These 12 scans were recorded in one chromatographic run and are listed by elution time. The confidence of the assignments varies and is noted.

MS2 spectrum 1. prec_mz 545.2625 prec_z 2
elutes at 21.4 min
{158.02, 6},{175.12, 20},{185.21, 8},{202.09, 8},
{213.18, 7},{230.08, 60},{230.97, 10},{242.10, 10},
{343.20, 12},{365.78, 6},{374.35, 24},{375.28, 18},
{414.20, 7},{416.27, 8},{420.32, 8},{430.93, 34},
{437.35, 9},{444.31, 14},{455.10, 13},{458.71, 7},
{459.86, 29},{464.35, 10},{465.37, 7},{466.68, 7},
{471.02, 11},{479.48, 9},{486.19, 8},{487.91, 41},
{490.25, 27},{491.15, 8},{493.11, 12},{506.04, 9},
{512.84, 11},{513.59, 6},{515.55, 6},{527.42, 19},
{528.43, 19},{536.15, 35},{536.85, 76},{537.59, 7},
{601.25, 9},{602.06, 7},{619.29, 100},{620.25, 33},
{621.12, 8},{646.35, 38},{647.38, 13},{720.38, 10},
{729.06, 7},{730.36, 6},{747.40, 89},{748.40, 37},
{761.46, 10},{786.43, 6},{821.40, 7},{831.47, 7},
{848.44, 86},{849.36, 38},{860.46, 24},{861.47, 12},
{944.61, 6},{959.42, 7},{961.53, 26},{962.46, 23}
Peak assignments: {"175.12": "y1", "490.25": "y4", "619.29": "y5", "747.40": "y6", "374.35": "y6²⁺", "860.46": "y7", "430.93": "y7²⁺", "487.91": "y8²⁺", "230.08": "b2", "343.20": "b3", "786.43": "b7", "158.02": "y1-NH3", "601.25": "y5-H2O", "730.36": "y6-NH3", "213.18": "b2-NH3", "202.09": "a2", "536.15": "parent-H2O²⁺", "491.15": "y4+i", "620.25": "y5+i", "748.40": "y6+i", "861.47": "y7+i"}
Likeliest peptide: N(deam)NLKEDAER (fair, 80%); NN(deam)LKEDAER (speculative, 20%)
The doubt is over which residue is modified.

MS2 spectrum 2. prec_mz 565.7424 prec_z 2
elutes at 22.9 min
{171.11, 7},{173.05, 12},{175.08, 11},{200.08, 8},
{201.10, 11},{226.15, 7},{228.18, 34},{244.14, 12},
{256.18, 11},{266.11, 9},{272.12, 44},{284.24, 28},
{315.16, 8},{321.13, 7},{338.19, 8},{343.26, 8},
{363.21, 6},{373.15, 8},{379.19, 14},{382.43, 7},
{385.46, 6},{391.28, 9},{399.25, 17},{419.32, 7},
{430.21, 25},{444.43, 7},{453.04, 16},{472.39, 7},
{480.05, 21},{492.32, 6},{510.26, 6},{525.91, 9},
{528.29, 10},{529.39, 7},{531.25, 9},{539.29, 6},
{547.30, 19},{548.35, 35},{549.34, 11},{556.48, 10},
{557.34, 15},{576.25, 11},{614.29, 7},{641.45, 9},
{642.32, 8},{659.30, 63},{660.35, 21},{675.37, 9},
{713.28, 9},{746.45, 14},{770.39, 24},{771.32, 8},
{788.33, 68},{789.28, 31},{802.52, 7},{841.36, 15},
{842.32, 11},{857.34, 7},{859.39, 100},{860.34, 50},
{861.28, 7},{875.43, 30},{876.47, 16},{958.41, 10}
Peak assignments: {"284.24": "y2", "399.25": "y3", "528.29": "y4", "659.30": "y5", "788.33": "y6", "859.39": "y7", "430.21": "y7²⁺", "958.41": "y8", "173.05": "b2", "272.12": "b3", "343.26": "b4", "472.39": "b5", "266.11": "y2-H2O", "510.26": "y4-H2O", "321.13": "y5-H2O²⁺", "841.36": "y7-H2O", "244.14": "a3", "315.16": "a4", "660.35": "y5+i", "789.28": "y6+i", "860.34": "y7+i"}
Likeliest peptide: GDVAEMEDHK (firm, 99%)
Mods: none; Mass error: -0.7 ppm; Explained intensity: 52%; Specificity: one end was not made by the enzyme

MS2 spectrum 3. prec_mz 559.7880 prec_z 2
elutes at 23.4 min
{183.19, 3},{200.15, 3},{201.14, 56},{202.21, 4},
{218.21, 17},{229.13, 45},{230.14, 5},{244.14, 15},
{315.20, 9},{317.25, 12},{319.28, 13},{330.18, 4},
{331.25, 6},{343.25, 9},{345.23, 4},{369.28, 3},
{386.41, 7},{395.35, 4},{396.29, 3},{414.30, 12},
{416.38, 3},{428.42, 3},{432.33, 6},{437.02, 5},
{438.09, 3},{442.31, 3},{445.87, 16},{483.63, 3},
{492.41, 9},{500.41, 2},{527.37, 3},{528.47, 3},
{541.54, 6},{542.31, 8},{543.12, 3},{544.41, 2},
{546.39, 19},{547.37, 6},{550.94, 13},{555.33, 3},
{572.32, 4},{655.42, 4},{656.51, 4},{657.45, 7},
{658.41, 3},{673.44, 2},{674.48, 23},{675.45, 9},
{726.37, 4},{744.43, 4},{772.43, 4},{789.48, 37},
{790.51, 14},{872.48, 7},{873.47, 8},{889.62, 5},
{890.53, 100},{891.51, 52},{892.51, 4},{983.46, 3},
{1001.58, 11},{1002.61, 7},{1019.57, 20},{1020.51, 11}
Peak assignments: {"218.21": "y2", "319.28": "y3", "432.33": "y4", "675.45": "y6", "789.48": "y7", "395.35": "y7²⁺", "890.53": "y8", "445.87": "y8²⁺", "1019.57": "y9", "229.13": "b2", "330.18": "b3", "572.32": "b5", "200.15": "y2-H2O", "414.30": "y4-H2O", "657.45": "y6-H2O", "872.48": "y8-H2O", "1001.58": "y9-H2O", "555.33": "b5-NH3", "201.14": "a2", "550.94": "parent-H2O²⁺", "790.51": "y7+i", "891.51": "y8+i", "1020.51": "y9+i"}
Likeliest peptide: VETNQN(deam)LTAK (fair, 70%); VETN(deam)QNLTAK (speculative, 25%)
The doubt is over which residue is modified.

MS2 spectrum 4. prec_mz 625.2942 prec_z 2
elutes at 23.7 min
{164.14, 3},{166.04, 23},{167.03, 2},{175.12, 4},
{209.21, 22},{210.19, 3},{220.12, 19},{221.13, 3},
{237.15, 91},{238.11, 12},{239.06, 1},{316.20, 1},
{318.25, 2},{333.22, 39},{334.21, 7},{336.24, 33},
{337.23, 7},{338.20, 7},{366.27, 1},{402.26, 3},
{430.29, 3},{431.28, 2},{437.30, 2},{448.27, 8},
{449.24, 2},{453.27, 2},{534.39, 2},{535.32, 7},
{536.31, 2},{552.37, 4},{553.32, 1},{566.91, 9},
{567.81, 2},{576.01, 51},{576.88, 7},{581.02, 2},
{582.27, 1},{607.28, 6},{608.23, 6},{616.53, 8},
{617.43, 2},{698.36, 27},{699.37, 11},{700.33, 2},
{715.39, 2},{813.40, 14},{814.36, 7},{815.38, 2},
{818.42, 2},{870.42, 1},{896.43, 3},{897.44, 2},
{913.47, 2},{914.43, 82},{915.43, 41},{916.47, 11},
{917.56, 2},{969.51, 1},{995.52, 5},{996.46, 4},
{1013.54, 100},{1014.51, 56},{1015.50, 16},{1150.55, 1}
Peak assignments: {"175.12": "y1", "333.22": "y3", "448.27": "y4", "535.32": "y5", "698.36": "y6", "813.40": "y7", "914.43": "y8", "1013.54": "y9", "576.01": "y10²⁺", "237.15": "b2", "336.24": "b3", "437.30": "b4", "552.37": "b5", "715.39": "b6", "430.29": "y4-H2O", "896.43": "y8-H2O", "995.52": "y9-H2O", "566.91": "y10-H2O²⁺", "220.12": "b2-NH3", "318.25": "b3-H2O", "534.39": "b5-H2O", "209.21": "a2", "616.53": "parent-H2O²⁺", "449.24": "y4+i", "536.31": "y5+i", "553.32": "b5+i", "699.37": "y6+i", "814.36": "y7+i", "915.43": "y8+i", "1014.51": "y9+i"}
Likeliest peptide: VHVTDYSN(deam)ASR (firm, 98%)
Mods: deamidation on N8; Mass error: +0.3 ppm; Explained intensity: 81%

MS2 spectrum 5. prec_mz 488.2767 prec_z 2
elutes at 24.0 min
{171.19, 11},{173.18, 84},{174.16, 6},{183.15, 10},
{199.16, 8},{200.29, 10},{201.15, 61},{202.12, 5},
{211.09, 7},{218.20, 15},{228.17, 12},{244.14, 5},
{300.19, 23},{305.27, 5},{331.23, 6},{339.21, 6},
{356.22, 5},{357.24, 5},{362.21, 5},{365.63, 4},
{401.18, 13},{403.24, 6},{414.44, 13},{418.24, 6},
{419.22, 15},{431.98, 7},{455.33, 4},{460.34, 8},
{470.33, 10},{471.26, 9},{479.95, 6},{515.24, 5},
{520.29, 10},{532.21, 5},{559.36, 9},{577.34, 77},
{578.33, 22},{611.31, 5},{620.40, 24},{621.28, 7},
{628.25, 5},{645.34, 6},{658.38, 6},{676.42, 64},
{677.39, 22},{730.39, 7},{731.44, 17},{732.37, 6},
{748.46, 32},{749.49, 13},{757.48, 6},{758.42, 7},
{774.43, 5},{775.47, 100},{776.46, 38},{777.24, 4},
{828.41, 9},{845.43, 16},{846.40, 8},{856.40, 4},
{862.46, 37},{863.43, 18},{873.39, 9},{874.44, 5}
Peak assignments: {"305.27": "y3", "362.21": "y4", "419.22": "y5", "520.29": "y6", "577.34": "y7", "676.42": "y8", "775.47": "y9", "201.15": "b2", "300.19": "b3", "559.36": "y7-H2O", "658.38": "y8-H2O", "757.48": "y9-H2O", "758.42": "y9-NH3", "183.15": "b2-H2O", "173.18": "a2", "578.33": "y7+i", "677.39": "y8+i", "776.46": "y9+i"}
Likeliest peptide: TVVVGTGGTGK (firm, 99%)
Mods: none; Mass error: -0.8 ppm; Explained intensity: 57%; Specificity: one end was not made by the enzyme

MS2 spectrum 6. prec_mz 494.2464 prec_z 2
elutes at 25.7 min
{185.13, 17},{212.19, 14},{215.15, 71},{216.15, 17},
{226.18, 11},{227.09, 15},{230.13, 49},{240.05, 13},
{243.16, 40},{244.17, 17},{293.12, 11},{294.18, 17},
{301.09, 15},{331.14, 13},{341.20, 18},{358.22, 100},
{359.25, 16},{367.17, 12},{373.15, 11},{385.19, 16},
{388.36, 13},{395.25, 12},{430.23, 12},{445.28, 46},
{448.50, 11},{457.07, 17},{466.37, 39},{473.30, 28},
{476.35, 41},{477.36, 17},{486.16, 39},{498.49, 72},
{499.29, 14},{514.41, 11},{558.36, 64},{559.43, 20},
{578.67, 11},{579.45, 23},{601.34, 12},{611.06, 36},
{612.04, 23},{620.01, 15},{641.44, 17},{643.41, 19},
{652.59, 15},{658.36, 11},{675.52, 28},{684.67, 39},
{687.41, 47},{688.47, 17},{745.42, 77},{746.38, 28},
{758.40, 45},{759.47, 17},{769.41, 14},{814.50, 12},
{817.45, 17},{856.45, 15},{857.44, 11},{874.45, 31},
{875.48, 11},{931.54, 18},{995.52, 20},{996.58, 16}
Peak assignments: {"388.36": "y3", "445.28": "y4", "558.36": "y5", "687.41": "y6", "758.40": "y7", "230.13": "b2", "301.09": "b3", "430.23": "b4", "856.45": "y8-NH3", "212.19": "b2-H2O", "559.43": "y5+i", "688.47": "y6+i", "759.47": "y7+i"}
Likeliest peptide: NN(deam)AEIGNVR (tentative, 55%); N(deam)NAEIGNVR (tentative, 40%)
The doubt is over which residue is modified.

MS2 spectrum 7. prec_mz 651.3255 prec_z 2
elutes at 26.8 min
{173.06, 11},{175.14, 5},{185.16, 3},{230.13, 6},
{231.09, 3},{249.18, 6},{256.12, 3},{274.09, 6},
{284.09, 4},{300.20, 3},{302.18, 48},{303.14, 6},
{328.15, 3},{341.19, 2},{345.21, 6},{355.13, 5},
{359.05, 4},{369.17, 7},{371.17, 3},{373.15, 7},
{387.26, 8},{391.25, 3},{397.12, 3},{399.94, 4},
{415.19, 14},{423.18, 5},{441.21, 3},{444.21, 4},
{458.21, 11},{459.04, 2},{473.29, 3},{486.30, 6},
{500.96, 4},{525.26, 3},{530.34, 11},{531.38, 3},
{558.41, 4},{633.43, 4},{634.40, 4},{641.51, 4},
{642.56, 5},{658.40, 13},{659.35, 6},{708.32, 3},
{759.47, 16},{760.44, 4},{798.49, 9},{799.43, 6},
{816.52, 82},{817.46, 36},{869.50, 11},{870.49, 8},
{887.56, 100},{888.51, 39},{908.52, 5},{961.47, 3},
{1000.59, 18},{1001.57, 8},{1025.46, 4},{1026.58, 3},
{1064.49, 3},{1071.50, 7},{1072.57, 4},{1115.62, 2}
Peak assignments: {"175.14": "y1", "345.21": "y3", "473.29": "y4", "530.34": "y5", "658.40": "y6", "759.47": "y7", "816.52": "y8", "887.56": "y9", "1000.59": "y10", "500.96": "y10²⁺", "173.06": "b2", "302.18": "b3", "415.19": "b4", "486.30": "b5", "328.15": "y3-NH3", "798.49": "y8-H2O", "869.50": "y9-H2O", "284.09": "b3-H2O", "397.12": "b4-H2O", "525.26": "b6-H2O", "274.09": "a3", "387.26": "a4", "458.21": "a5", "531.38": "y5+i", "659.35": "y6+i", "760.44": "y7+i", "817.46": "y8+i", "888.51": "y9+i", "1001.57": "y10+i"}
Likeliest peptide: N(deam)GEIAGTQGQGLR (firm, 99%)
Mods: deamidation on N1; Mass error: -0.5 ppm; Explained intensity: 77%

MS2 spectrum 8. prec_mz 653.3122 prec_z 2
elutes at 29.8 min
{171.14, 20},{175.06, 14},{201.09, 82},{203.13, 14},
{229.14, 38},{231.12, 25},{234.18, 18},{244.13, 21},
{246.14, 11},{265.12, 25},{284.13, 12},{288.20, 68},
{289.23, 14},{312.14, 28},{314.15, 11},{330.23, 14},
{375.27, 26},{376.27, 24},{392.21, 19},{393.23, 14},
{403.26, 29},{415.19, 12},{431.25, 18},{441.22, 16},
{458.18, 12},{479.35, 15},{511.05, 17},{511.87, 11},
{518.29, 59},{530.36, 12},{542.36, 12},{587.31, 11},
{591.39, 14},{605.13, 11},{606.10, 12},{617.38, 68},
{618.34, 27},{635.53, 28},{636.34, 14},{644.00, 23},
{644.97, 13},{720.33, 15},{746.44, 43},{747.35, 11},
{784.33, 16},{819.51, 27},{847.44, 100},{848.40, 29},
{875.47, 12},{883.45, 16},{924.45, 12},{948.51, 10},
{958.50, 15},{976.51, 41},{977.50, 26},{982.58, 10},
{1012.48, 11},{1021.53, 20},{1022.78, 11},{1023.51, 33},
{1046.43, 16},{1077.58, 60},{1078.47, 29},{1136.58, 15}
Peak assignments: {"175.06": "y1", "288.20": "y2", "403.26": "y3", "518.29": "y4", "617.38": "y5", "746.44": "y6", "847.44": "y7", "976.51": "y8", "1077.58": "y9", "229.14": "b2", "330.23": "b3", "958.50": "y8-H2O", "312.14": "b3-H2O", "441.22": "b4-H2O", "542.36": "b5-H2O", "201.09": "a2", "431.25": "a4", "875.47": "a8", "618.34": "y5+i", "747.35": "y6+i", "848.40": "y7+i", "977.50": "y8+i", "1078.47": "y9+i"}
Likeliest peptide: DLTETEVN(deam)DLR (firm, 99%)
Mods: deamidation on N8; Mass error: +0.2 ppm; Explained intensity: 56%

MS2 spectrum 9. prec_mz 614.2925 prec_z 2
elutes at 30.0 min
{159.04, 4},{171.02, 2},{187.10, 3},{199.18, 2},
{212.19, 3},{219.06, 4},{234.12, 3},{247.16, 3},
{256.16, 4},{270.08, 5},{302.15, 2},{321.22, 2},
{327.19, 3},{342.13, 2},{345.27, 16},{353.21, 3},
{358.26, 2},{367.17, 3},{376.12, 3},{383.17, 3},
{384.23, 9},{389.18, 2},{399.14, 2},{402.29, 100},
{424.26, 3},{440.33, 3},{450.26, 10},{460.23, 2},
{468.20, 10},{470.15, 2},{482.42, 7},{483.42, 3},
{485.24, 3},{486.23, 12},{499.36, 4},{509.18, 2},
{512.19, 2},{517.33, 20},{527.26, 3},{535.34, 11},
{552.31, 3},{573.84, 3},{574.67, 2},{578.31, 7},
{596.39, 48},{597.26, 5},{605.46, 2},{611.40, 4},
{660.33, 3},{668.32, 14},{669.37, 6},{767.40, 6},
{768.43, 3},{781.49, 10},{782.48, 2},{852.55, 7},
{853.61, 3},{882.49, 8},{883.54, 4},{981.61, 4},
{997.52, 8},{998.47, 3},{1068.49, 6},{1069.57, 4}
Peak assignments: {"345.27": "y3", "482.42": "y4", "611.40": "y5", "781.49": "y7", "852.55": "y8", "981.61": "y9", "247.16": "b2", "376.12": "b3", "358.26": "b3-H2O", "486.23": "b5-H2O", "219.06": "a2", "782.48": "y7+i", "853.61": "y8+i"}
Likeliest peptide: DMEAGIEHLGR (fair, 75%)

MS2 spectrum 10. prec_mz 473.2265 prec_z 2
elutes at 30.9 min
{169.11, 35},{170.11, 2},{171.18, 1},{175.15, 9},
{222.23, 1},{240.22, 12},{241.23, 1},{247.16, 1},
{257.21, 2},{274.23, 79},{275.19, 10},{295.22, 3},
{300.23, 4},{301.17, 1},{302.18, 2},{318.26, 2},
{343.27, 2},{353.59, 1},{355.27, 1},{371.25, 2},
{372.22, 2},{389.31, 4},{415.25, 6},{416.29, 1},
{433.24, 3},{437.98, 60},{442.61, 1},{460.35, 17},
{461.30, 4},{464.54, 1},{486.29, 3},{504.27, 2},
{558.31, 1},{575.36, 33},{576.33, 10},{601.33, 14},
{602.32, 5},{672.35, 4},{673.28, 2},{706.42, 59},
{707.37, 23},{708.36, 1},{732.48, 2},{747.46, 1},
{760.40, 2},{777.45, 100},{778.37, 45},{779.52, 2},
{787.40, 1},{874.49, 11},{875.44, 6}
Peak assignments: {"175.15": "y1", "274.23": "y2", "389.31": "y3", "460.35": "y4", "575.36": "y5", "706.42": "y6", "777.45": "y7", "874.49": "y8", "437.98": "y8²⁺", "169.11": "b2", "240.22": "b3", "486.29": "b5", "672.35": "b7", "257.21": "y2-NH3", "343.27": "a4", "461.30": "y4+i", "576.33": "y5+i", "673.28": "b7+i", "707.37": "y6+i", "778.37": "y7+i", "875.44": "y8+i"}
Likeliest peptide: APAMDADVR (firm, 99%)
Mods: none; Mass error: -0.1 ppm; Explained intensity: 87%; Specificity: one end was not made by the enzyme

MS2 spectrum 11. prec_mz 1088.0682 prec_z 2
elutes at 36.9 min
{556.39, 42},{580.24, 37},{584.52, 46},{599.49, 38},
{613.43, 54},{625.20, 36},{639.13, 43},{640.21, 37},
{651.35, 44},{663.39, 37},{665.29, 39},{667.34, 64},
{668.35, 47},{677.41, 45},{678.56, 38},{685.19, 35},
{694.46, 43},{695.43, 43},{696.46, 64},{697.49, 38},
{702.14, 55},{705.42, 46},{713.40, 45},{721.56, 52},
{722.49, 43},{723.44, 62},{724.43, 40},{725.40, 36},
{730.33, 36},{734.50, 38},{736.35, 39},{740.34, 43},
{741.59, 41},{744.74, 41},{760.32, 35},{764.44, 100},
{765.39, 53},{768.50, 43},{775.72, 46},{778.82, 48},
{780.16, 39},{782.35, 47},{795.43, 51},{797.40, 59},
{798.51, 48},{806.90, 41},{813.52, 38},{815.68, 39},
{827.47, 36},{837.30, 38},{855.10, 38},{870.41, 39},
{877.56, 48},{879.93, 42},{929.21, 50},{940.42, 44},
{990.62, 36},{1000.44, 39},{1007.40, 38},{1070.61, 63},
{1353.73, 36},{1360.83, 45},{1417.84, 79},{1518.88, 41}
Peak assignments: {"677.41": "y7", "764.44": "y8", "877.56": "y9", "990.62": "y10", "1360.83": "y14", "1417.84": "y15", "1518.88": "y16", "797.40": "b8-H2O", "765.39": "y8+i"}
Likeliest peptide: IAQQSETGPATTIISGLGVGM(ox)K (fair, 70%)

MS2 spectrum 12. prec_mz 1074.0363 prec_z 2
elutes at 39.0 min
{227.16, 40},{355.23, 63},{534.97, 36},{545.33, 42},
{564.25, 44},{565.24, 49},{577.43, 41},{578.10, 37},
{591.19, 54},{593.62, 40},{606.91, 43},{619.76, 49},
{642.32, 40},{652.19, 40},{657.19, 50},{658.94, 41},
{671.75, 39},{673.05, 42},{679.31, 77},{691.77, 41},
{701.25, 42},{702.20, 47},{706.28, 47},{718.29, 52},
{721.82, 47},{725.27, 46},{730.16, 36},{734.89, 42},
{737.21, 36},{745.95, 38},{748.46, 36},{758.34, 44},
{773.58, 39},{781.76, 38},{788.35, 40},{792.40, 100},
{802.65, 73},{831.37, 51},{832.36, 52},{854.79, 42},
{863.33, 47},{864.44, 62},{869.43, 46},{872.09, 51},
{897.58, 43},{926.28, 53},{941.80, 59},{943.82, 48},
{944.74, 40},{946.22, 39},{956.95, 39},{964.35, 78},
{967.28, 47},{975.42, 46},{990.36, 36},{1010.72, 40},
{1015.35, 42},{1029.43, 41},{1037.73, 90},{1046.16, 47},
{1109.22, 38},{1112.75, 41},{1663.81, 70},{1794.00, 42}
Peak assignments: {"564.25": "y5", "679.31": "y6", "792.40": "y7", "863.33": "y8", "1663.81": "y15", "832.36": "y15²⁺", "227.16": "b2", "355.23": "b3", "975.42": "b8"}
Likeliest peptide: ILQENFDN(deam)VPIALDTANMK (speculative, 35%); LLQENFDN(deam)VPIALDTANMK (speculative, 35%); ILQEN(deam)FDNVPIALDTANMK (speculative, 25%)

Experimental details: The sample: organism: enrichment culture (Acetobacterium wieringae and Comamonas sp.); material: cells; medium: H2/bicarbonate minimal medium; treatment: isoprene; time: 10 days. Proteins were digested with trypsin. Fragmentation by HCD; spectra measured on Orbitrap Fusion Lumos. Low-resolution MS/MS; allow 0.5 m/z on fragment masses.